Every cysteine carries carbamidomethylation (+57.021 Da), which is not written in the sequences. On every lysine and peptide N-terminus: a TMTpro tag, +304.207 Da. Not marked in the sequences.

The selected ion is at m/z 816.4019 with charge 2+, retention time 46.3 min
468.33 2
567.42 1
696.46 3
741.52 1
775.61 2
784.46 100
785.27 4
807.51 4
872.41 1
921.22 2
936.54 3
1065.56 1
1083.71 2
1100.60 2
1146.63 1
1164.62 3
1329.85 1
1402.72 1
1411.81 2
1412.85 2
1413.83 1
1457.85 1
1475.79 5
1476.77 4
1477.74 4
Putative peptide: YVEGGSGEM[+15.9949]VQR - 0.90
Intensity explained: 12%
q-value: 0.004
Precursor neutral mass: 1630.789 Da
Order not fixed by the main ion series: G4-E8, M9-Q11
Labelled peaks:
- 468.33: b1
- 567.42: b2
- 696.46: b3
- 807.51: p-H2O++
- 1083.71: b8
- 1146.63: y11-H2O
- 1164.62: y11
- 1457.85: b11

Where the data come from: Source organism: Streptomyces venezuelae. Sample details: strain: NRRL B-65442; material: mycelium from agar colonies; time: 5 days; mixed channels: wild type and mtrA deletion, each on MYM agar and R2YE agar; genome: NZ_CP018074.1. Enzyme used for proteolysis: trypsin. Instrument used: Orbitrap Eclipse. Fragmentation used: CID. Low-resolution MS/MS; allow 0.5 m/z on fragment masses.